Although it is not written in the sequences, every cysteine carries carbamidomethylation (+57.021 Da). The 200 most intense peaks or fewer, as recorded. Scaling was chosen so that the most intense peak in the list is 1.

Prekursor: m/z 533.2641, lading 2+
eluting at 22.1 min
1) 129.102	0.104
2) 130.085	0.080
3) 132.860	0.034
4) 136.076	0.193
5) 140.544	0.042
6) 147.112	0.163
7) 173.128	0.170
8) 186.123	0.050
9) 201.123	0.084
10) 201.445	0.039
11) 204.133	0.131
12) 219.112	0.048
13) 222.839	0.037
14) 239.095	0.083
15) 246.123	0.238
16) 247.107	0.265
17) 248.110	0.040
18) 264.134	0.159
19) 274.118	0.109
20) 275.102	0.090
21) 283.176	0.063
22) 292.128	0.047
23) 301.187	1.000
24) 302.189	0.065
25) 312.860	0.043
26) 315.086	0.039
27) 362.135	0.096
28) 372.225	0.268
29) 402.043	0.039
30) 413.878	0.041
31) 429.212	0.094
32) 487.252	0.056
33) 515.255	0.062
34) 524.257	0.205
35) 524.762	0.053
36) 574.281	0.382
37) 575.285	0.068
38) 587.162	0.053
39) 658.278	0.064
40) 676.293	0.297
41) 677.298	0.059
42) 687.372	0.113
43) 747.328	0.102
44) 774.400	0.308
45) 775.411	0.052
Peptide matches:
1. QYSLSDAPGK, probability 99%
Modified residues: none
Elemental formula: C46H72N12O17
Theoretical neutral mass: 1064.5138 Da
Mass error: -0.2 ppm
Intensity explained: 77%
Backbone bonds with an ion: 8 of 9
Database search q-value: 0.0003
Observed mass: 1064.514 Da
Explained peaks: 129.102 y(1)-H2O+ | 130.085 y(1)-NH3+ | 136.076 immonium Y | 147.112 y(1)+ | 173.128 internal SL-CO | 186.123 y(2)-H2O+ | 201.123 internal SL | 204.133 y(2)+ | 264.134 a(2)+ | 274.118 b(2)-H2O+ | 275.102 b(2)-NH3+ | 283.176 y(3)-H2O+ | 292.128 b(2)+ | 301.187 y(3)+ | 302.189 y(3)+ isotope | 362.135 b(3)-NH3+ | 372.225 y(4)+ | 487.252 y(5)+ | 524.257 precursor-H2O++ | 524.762 precursor-H2O++ isotope | 574.281 y(6)+ | 575.285 y(6)+ isotope | 676.293 b(6)-H2O+ | 677.298 b(6)-H2O+ isotope | 687.372 y(7)+ | 747.328 b(7)-H2O+ | 774.400 y(8)+

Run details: The digesting enzyme was trypsin. Spectra were recorded on Q Exactive HF using HCD fragmentation.